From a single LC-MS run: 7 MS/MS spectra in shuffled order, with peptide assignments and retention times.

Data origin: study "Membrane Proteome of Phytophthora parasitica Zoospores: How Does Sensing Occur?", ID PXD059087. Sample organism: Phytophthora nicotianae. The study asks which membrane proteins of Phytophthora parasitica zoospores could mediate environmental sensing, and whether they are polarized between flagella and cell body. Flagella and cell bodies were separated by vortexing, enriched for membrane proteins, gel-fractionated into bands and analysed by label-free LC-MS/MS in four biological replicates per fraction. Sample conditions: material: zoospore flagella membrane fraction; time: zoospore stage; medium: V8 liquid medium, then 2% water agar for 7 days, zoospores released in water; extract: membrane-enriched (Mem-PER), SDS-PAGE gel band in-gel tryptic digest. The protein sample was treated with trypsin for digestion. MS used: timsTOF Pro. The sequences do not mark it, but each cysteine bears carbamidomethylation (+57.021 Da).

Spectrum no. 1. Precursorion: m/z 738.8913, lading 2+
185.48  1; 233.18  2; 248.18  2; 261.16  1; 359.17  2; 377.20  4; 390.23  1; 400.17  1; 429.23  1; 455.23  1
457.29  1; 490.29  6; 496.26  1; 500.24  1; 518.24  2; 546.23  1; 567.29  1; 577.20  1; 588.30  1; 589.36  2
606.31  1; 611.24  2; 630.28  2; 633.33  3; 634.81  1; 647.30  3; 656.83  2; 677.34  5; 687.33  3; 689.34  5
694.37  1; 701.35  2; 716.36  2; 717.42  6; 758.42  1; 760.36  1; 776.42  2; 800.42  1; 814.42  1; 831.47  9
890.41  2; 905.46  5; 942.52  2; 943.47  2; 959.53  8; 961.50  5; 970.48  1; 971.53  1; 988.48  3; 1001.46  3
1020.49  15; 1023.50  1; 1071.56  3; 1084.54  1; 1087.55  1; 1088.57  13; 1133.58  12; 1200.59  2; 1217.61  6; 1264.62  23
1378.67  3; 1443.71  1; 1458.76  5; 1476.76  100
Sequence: VLMIDEVASEDKK (firm, 99%)
Fragment assignments:
185.48  1 <unassigned>; 233.18  2 <unassigned>; 248.18  2 <unassigned>; 261.16  1 <unassigned>; 359.17  2 <unassigned>; 377.20  4 <unassigned>; 390.23  1 <y3>; 400.17  1 <unassigned>; 429.23  1 <unassigned>; 455.23  1 <unassigned>
457.29  1 <b4>; 490.29  6 <unassigned>; 496.26  1 <unassigned>; 500.24  1 <unassigned>; 518.24  2 <unassigned>; 546.23  1 <unassigned>; 567.29  1 <y10^2>; 577.20  1 <unassigned>; 588.30  1 <y5-18>; 589.36  2 <unassigned>
606.31  1 <y5>; 611.24  2 <unassigned>; 630.28  2 <unassigned>; 633.33  3 <unassigned>; 634.81  1 <unassigned>; 647.30  3 <unassigned>; 656.83  2 <b12-18^2>; 677.34  5 <y6>; 687.33  3 <unassigned>; 689.34  5 <unassigned>
694.37  1 <unassigned>; 701.35  2 <b6>; 716.36  2 <unassigned>; 717.42  6 <unassigned>; 758.42  1 <unassigned>; 760.36  1 <unassigned>; 776.42  2 <y7>; 800.42  1 <b7>; 814.42  1 <unassigned>; 831.47  9 <unassigned>
890.41  2 <unassigned>; 905.46  5 <y8>; 942.52  2 <unassigned>; 943.47  2 <unassigned>; 959.53  8 <unassigned>; 961.50  5 <unassigned>; 970.48  1 <unassigned>; 971.53  1 <unassigned>; 988.48  3 <unassigned>; 1001.46  3 <unassigned>
1020.49  15 <y9>; 1023.50  1 <unassigned>; 1071.56  3 <unassigned>; 1084.54  1 <unassigned>; 1087.55  1 <b10>; 1088.57  13 <unassigned>; 1133.58  12 <y10>; 1200.59  2 <unassigned>; 1217.61  6 <unassigned>; 1264.62  23 <y11>
1378.67  3 <unassigned>; 1443.71  1 <unassigned>; 1458.76  5 <unassigned>; 1476.76  100 <p>
RT: 22.3 min

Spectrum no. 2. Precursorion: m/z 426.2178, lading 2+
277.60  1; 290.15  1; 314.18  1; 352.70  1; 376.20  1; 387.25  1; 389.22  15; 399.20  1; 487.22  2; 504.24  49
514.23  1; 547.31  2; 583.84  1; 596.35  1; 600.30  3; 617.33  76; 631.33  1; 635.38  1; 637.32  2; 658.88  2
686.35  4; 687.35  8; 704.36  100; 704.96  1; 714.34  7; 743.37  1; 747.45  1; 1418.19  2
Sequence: FSIDVDR (firm, 99%)
Fragment assignments:
277.60  1 <unassigned>; 290.15  1 <unassigned>; 314.18  1 <unassigned>; 352.70  1 <unassigned>; 376.20  1 <unassigned>; 387.25  1 <unassigned>; 389.22  15 <y3>; 399.20  1 <unassigned>; 487.22  2 <y4-17>; 504.24  49 <y4>
514.23  1 <unassigned>; 547.31  2 <unassigned>; 583.84  1 <unassigned>; 596.35  1 <unassigned>; 600.30  3 <y5-17>; 617.33  76 <y5>; 631.33  1 <unassigned>; 635.38  1 <unassigned>; 637.32  2 <unassigned>; 658.88  2 <unassigned>
686.35  4 <y6-18>; 687.35  8 <unassigned>; 704.36  100 <y6>; 704.96  1 <unassigned>; 714.34  7 <unassigned>; 743.37  1 <unassigned>; 747.45  1 <unassigned>; 1418.19  2 <unassigned>
RT: 20.5 min

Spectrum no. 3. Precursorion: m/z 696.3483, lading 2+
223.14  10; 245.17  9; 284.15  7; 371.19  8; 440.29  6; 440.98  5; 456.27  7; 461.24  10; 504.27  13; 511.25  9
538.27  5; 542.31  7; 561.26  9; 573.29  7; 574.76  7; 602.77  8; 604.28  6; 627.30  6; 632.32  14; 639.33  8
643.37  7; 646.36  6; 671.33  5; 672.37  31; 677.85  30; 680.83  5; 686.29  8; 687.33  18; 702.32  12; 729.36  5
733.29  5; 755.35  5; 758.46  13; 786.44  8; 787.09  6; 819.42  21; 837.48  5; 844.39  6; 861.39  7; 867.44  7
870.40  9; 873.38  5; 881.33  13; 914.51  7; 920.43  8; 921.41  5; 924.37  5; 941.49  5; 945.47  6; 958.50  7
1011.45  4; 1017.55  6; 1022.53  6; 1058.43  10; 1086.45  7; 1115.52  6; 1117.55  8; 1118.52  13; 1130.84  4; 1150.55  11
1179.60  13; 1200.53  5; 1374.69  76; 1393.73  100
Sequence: QLETTM[Oxidation]PASLER (firm, 99%)
Fragment assignments:
223.14  10 <unassigned>; 245.17  9 <unassigned>; 284.15  7 <unassigned>; 371.19  8 <b3>; 440.29  6 <unassigned>; 440.98  5 <unassigned>; 456.27  7 <unassigned>; 461.24  10 <unassigned>; 504.27  13 <y4>; 511.25  9 <y9^2>
538.27  5 <unassigned>; 542.31  7 <unassigned>; 561.26  9 <unassigned>; 573.29  7 <b5>; 574.76  7 <unassigned>; 602.77  8 <unassigned>; 604.28  6 <unassigned>; 627.30  6 <unassigned>; 632.32  14 <y11^2>; 639.33  8 <unassigned>
643.37  7 <unassigned>; 646.36  6 <unassigned>; 671.33  5 <unassigned>; 672.37  31 <y6>; 677.85  30 <unassigned>; 680.83  5 <unassigned>; 686.29  8 <unassigned>; 687.33  18 <p-18^2>; 702.32  12 <b6-18>; 729.36  5 <unassigned>
733.29  5 <unassigned>; 755.35  5 <unassigned>; 758.46  13 <unassigned>; 786.44  8 <unassigned>; 787.09  6 <unassigned>; 819.42  21 <unassigned>; 837.48  5 <unassigned>; 844.39  6 <unassigned>; 861.39  7 <unassigned>; 867.44  7 <unassigned>
870.40  9 <b8-18>; 873.38  5 <unassigned>; 881.33  13 <unassigned>; 914.51  7 <unassigned>; 920.43  8 <y8>; 921.41  5 <unassigned>; 924.37  5 <unassigned>; 941.49  5 <unassigned>; 945.47  6 <unassigned>; 958.50  7 <unassigned>
1011.45  4 <unassigned>; 1017.55  6 <unassigned>; 1022.53  6 <unassigned>; 1058.43  10 <unassigned>; 1086.45  7 <unassigned>; 1115.52  6 <unassigned>; 1117.55  8 <unassigned>; 1118.52  13 <unassigned>; 1130.84  4 <unassigned>; 1150.55  11 <y10>
1179.60  13 <unassigned>; 1200.53  5 <b11-17>; 1374.69  76 <unassigned>; 1393.73  100 <unassigned>
RT: 15.0 min

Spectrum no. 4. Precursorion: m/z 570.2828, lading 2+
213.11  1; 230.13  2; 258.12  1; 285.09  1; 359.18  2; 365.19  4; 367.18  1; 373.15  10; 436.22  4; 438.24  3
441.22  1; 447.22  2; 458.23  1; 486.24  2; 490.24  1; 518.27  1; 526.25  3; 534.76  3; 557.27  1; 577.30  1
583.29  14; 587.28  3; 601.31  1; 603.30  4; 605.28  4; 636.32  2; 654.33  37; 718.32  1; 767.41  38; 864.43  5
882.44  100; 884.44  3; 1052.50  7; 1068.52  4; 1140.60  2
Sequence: AWDLAFASMK (firm, 99%)
Fragment assignments:
213.11  1 <unassigned>; 230.13  2 <a2>; 258.12  1 <b2>; 285.09  1 <unassigned>; 359.18  2 <unassigned>; 365.19  4 <y3>; 367.18  1 <unassigned>; 373.15  10 <b3>; 436.22  4 <y4>; 438.24  3 <unassigned>
441.22  1 <unassigned>; 447.22  2 <unassigned>; 458.23  1 <unassigned>; 486.24  2 <b4>; 490.24  1 <unassigned>; 518.27  1 <unassigned>; 526.25  3 <y9-17^2>; 534.76  3 <y9^2>; 557.27  1 <b5>; 577.30  1 <unassigned>
583.29  14 <y5>; 587.28  3 <unassigned>; 601.31  1 <unassigned>; 603.30  4 <unassigned>; 605.28  4 <unassigned>; 636.32  2 <y6-18>; 654.33  37 <y6>; 718.32  1 <unassigned>; 767.41  38 <y7>; 864.43  5 <y8-18>
882.44  100 <y8>; 884.44  3 <unassigned>; 1052.50  7 <unassigned>; 1068.52  4 <y9>; 1140.60  2 <unassigned>
RT: 33.1 min

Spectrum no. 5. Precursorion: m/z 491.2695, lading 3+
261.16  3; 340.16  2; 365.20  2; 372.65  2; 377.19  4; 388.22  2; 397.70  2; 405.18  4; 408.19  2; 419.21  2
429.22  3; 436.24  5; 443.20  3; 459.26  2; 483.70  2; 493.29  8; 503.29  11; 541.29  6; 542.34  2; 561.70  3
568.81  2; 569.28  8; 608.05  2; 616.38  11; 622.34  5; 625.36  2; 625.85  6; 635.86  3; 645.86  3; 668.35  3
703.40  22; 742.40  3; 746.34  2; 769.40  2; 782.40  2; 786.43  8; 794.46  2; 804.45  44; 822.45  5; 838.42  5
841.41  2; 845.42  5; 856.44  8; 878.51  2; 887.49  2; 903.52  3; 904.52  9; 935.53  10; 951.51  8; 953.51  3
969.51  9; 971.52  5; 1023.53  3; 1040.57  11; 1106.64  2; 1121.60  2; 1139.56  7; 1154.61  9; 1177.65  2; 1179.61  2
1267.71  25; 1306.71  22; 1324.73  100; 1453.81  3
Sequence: FGLNHVTSLIENK (firm, 99%)
Fragment assignments:
261.16  3 <y2>; 340.16  2 <unassigned>; 365.20  2 <int. LNH>; 372.65  2 <unassigned>; 377.19  4 <unassigned>; 388.22  2 <unassigned>; 397.70  2 <unassigned>; 405.18  4 <unassigned>; 408.19  2 <unassigned>; 419.21  2 <unassigned>
429.22  3 <unassigned>; 436.24  5 <unassigned>; 443.20  3 <unassigned>; 459.26  2 <unassigned>; 483.70  2 <unassigned>; 493.29  8 <unassigned>; 503.29  11 <y4>; 541.29  6 <a5>; 542.34  2 <unassigned>; 561.70  3 <unassigned>
568.81  2 <y10-18^2>; 569.28  8 <b5>; 608.05  2 <unassigned>; 616.38  11 <y5>; 622.34  5 <unassigned>; 625.36  2 <unassigned>; 625.85  6 <y11-17^2>; 635.86  3 <unassigned>; 645.86  3 <unassigned>; 668.35  3 <b6>
703.40  22 <y6>; 742.40  3 <unassigned>; 746.34  2 <unassigned>; 769.40  2 <b7>; 782.40  2 <unassigned>; 786.43  8 <y7-18>; 794.46  2 <unassigned>; 804.45  44 <y7>; 822.45  5 <unassigned>; 838.42  5 <b8-18>
841.41  2 <unassigned>; 845.42  5 <unassigned>; 856.44  8 <b8>; 878.51  2 <unassigned>; 887.49  2 <unassigned>; 903.52  3 <y8>; 904.52  9 <unassigned>; 935.53  10 <unassigned>; 951.51  8 <b9-18>; 953.51  3 <unassigned>
969.51  9 <b9>; 971.52  5 <unassigned>; 1023.53  3 <y9-17>; 1040.57  11 <y9>; 1106.64  2 <unassigned>; 1121.60  2 <unassigned>; 1139.56  7 <unassigned>; 1154.61  9 <y10>; 1177.65  2 <unassigned>; 1179.61  2 <unassigned>
1267.71  25 <y11>; 1306.71  22 <y12-18>; 1324.73  100 <y12>; 1453.81  3 <unassigned>
RT: 27.7 min

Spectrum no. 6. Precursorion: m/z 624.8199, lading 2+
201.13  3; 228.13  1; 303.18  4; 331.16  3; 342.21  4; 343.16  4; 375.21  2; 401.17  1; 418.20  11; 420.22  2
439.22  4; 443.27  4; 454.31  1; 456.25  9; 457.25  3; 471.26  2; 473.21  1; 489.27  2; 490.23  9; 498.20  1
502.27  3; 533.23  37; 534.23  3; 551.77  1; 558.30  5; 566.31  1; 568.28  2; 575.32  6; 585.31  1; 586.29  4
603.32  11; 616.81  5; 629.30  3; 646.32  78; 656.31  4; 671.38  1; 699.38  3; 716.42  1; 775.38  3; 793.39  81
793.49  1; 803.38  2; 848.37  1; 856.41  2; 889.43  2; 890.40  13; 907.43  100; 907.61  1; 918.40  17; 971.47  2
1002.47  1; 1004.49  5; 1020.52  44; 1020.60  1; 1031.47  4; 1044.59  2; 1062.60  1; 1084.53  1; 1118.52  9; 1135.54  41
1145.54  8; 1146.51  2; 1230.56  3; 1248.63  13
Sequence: IDINFLDDGAR (firm, 99%)
Fragment assignments:
201.13  3 <a2>; 228.13  1 <int. IN>; 303.18  4 <y3>; 331.16  3 <unassigned>; 342.21  4 <unassigned>; 343.16  4 <int. DIN>; 375.21  2 <unassigned>; 401.17  1 <unassigned>; 418.20  11 <y4>; 420.22  2 <unassigned>
439.22  4 <b4-17>; 443.27  4 <unassigned>; 454.31  1 <unassigned>; 456.25  9 <b4>; 457.25  3 <unassigned>; 471.26  2 <unassigned>; 473.21  1 <unassigned>; 489.27  2 <unassigned>; 490.23  9 <int. DINF>; 498.20  1 <unassigned>
502.27  3 <unassigned>; 533.23  37 <y5>; 534.23  3 <unassigned>; 551.77  1 <unassigned>; 558.30  5 <unassigned>; 566.31  1 <unassigned>; 568.28  2 <y10^2>; 575.32  6 <a5>; 585.31  1 <b5-18>; 586.29  4 <b5-17>
603.32  11 <b5>; 616.81  5 <unassigned>; 629.30  3 <unassigned>; 646.32  78 <y6>; 656.31  4 <unassigned>; 671.38  1 <unassigned>; 699.38  3 <b6-17>; 716.42  1 <unassigned>; 775.38  3 <y7-18>; 793.39  81 <y7>
793.49  1 <unassigned>; 803.38  2 <unassigned>; 848.37  1 <unassigned>; 856.41  2 <unassigned>; 889.43  2 <y8-18>; 890.40  13 <y8-17>; 907.43  100 <y8>; 907.61  1 <unassigned>; 918.40  17 <unassigned>; 971.47  2 <unassigned>
1002.47  1 <unassigned>; 1004.49  5 <unassigned>; 1020.52  44 <y9>; 1020.60  1 <unassigned>; 1031.47  4 <unassigned>; 1044.59  2 <unassigned>; 1062.60  1 <unassigned>; 1084.53  1 <unassigned>; 1118.52  9 <y10-17>; 1135.54  41 <y10>
1145.54  8 <unassigned>; 1146.51  2 <unassigned>; 1230.56  3 <unassigned>; 1248.63  13 <p>
RT: 32.9 min

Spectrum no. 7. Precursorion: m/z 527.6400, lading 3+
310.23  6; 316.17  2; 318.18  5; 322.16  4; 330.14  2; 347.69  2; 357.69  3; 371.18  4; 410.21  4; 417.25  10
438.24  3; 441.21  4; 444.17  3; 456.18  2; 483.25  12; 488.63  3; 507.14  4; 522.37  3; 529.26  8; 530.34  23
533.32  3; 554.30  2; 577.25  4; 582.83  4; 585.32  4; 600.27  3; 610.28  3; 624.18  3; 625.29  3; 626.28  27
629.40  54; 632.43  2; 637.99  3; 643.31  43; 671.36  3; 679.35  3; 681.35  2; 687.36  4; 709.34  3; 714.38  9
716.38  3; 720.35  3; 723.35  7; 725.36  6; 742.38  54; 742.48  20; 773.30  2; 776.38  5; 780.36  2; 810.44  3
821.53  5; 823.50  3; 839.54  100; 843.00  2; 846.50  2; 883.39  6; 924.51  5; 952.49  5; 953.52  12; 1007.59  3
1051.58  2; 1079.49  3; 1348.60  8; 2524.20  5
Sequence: AKDVDNVPIVLVGNK (firm, 99%)
Fragment assignments:
310.23  6 <unassigned>; 316.17  2 <unassigned>; 318.18  5 <y3>; 322.16  4 <b6^2>; 330.14  2 <unassigned>; 347.69  2 <unassigned>; 357.69  3 <unassigned>; 371.18  4 <unassigned>; 410.21  4 <unassigned>; 417.25  10 <y4>
438.24  3 <unassigned>; 441.21  4 <unassigned>; 444.17  3 <int. DVDN>; 456.18  2 <unassigned>; 483.25  12 <unassigned>; 488.63  3 <unassigned>; 507.14  4 <unassigned>; 522.37  3 <int. PIVLV>; 529.26  8 <b5>; 530.34  23 <y5>
533.32  3 <unassigned>; 554.30  2 <unassigned>; 577.25  4 <unassigned>; 582.83  4 <b11^2>; 585.32  4 <unassigned>; 600.27  3 <unassigned>; 610.28  3 <unassigned>; 624.18  3 <unassigned>; 625.29  3 <b6-18>; 626.28  27 <b6-17>
629.40  54 <y6>; 632.43  2 <unassigned>; 637.99  3 <unassigned>; 643.31  43 <b6>; 671.36  3 <unassigned>; 679.35  3 <unassigned>; 681.35  2 <unassigned>; 687.36  4 <unassigned>; 709.34  3 <unassigned>; 714.38  9 <a7>
716.38  3 <unassigned>; 720.35  3 <unassigned>; 723.35  7 <unassigned>; 725.36  6 <unassigned>; 742.38  54 <b7>; 742.48  20 <y7>; 773.30  2 <unassigned>; 776.38  5 <unassigned>; 780.36  2 <unassigned>; 810.44  3 <unassigned>
821.53  5 <unassigned>; 823.50  3 <unassigned>; 839.54  100 <y8>; 843.00  2 <unassigned>; 846.50  2 <unassigned>; 883.39  6 <unassigned>; 924.51  5 <unassigned>; 952.49  5 <unassigned>; 953.52  12 <unassigned>; 1007.59  3 <unassigned>
1051.58  2 <b10>; 1079.49  3 <unassigned>; 1348.60  8 <unassigned>; 2524.20  5 <unassigned>
RT: 25.0 min